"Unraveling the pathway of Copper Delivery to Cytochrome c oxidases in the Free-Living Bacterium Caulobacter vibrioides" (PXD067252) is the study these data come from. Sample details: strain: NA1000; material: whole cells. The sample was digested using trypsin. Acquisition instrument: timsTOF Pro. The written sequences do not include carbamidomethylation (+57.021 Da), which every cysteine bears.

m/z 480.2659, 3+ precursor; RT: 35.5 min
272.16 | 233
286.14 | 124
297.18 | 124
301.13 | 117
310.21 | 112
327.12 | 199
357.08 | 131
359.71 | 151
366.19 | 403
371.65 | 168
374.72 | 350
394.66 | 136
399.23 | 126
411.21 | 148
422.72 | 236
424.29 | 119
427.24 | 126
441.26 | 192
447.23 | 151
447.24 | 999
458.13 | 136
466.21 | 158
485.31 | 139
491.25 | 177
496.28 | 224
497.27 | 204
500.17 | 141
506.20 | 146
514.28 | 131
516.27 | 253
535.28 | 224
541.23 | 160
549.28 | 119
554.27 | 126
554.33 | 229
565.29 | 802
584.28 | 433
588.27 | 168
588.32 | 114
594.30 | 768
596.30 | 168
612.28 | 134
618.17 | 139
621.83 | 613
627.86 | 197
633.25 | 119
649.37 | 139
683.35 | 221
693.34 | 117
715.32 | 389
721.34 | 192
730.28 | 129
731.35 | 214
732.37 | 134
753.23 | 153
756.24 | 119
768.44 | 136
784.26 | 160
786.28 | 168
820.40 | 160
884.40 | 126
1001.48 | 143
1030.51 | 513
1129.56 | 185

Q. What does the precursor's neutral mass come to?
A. 1437.776 Da. Working: subtract the proton mass 1.00728 from the m/z, then multiply by 3.

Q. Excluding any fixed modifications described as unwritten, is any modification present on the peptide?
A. No, nothing to report.

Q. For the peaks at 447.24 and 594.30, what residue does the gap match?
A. The residue mass of phenylalanine (F) is 147.07, which matches the gap of 147.06.

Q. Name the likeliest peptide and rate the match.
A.
1. VPLVADIHFHYK | 99%

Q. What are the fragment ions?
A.
- 310.21: b3
- 366.19: y5++
- 422.72: y6++
- 447.24: y3
- 496.28: PLVAD internal
- 565.29: y9++
- 594.30: y4
- 621.83: y10++
- 731.35: y5
- 1030.51: y8
- 1129.56: y9

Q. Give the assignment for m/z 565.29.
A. Ion y9++ is the peak at m/z 565.29: the last 9 residues (VADIHFHYK), charge 2+.